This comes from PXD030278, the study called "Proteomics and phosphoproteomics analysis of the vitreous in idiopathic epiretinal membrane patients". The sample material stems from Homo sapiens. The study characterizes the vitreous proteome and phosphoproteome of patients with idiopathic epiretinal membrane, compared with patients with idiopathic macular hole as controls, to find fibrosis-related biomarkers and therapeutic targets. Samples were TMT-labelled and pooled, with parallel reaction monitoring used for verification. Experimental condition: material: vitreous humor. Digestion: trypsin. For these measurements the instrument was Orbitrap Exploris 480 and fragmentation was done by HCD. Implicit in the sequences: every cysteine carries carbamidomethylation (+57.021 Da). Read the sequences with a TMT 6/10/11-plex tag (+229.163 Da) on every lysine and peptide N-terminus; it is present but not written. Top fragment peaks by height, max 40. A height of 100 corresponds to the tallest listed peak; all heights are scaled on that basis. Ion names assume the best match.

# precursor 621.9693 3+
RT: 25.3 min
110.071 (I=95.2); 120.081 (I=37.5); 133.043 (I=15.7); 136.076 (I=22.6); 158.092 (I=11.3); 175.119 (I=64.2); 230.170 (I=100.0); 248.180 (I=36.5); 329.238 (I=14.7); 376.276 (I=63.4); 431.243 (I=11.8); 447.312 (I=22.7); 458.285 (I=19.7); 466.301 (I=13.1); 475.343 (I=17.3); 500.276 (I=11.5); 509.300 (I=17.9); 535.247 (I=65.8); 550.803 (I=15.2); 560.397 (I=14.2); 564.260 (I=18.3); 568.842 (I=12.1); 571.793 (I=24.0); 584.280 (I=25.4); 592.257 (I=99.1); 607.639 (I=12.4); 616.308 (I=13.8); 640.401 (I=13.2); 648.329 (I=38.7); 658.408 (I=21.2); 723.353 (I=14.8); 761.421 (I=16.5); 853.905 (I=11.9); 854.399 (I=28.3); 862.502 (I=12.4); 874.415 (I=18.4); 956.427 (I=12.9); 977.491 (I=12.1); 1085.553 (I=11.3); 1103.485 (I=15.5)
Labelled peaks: immonium C(cam) (133.043) | y1-NH3 (158.092) | y1 (175.119) | whole tag (230.170) | y5 (535.247) | a3 (564.260) | b3 (592.257) | y6 (648.329) | y7 (761.421) | b7-H2O (956.427) | y9 (977.491) | b8 (1103.485)
Assignment: N[Deamidated]SCPPTSELLGTSDR
Conf.: 90%
Close rivals: none
PTMs: deamidation on N1
Elemental formula: C73[13C]4H127N20[15N]O30S
Calculated mass: 1862.8883 Da
Explained intensity: 43%
Backbone bonds with an ion: 6 of 14
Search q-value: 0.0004
From protein: Glutathione peroxidase 3 (GPX3, P22352)
Position in protein: 154-168
Protein's organism: Homo sapiens
Order not fixed by the main ion series: N1-C3, P4-T6, S7-E8, G11-D14